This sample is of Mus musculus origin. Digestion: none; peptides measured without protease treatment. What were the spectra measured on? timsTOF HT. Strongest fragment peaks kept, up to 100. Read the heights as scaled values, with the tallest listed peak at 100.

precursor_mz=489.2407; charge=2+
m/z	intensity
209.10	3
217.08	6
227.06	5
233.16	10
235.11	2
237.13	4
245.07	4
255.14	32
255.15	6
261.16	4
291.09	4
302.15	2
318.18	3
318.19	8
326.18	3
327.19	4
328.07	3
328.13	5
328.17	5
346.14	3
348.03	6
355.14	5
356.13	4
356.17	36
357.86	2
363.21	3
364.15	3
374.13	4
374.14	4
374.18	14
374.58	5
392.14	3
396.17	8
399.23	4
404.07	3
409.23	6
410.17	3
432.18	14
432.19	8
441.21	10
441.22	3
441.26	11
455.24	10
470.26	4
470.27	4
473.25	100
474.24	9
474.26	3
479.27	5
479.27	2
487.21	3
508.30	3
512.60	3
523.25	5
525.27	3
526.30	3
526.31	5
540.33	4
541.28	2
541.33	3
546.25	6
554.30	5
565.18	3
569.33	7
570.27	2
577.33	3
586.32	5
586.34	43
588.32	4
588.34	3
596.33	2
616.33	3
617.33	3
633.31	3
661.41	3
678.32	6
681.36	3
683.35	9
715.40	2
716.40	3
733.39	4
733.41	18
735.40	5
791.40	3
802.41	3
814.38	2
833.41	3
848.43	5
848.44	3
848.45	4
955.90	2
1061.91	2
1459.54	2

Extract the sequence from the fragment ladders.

The precursor has m/z 489.2407 and charge 2+, which gives a neutral mass of 976.467 Da.

y series | from C-terminus | start H2O + H+ (19.018):
y2 255.14: +236.12 = a gap that fits H + V (order open)
y3 326.18: +71.04 = A
y4 473.25: +147.07 = F
y5 586.34: +113.09 = L/I
y6 733.41: +147.07 = F
y7 848.43: +115.02 = D
Between the last y ion and the whole peptide (MH+): 129.04 = E

b ladder as read from the N-terminus, with a proton (1.007) as the base:
b2 245.07: +244.06 = a gap that fits D + E (order open)
b3 392.14: +147.07 = F

What the steps support is EDFLFA<gap 236.12>; they leave the rest open. Leu and Ile weigh the same, so both are written L.

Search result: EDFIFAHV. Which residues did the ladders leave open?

- HV: calculated 236.127, observed 236.12
The peptide's calculated mass is 976.465 Da.

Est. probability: 0.99
Annotated peaks:
ion	m/z
y4+	473.25
y5+	586.34
int(FAH)	356.17
y2+	255.14
y6+	733.41
y4-H2O+	455.24
int(DFIF)	523.25
y7+	848.43
b2-H2O+	227.06
y4++	237.13
b3-H2O+	374.13
b2+	245.07
y3+	326.18
a3+	364.15
b3+	392.14
b4-H2O+	487.21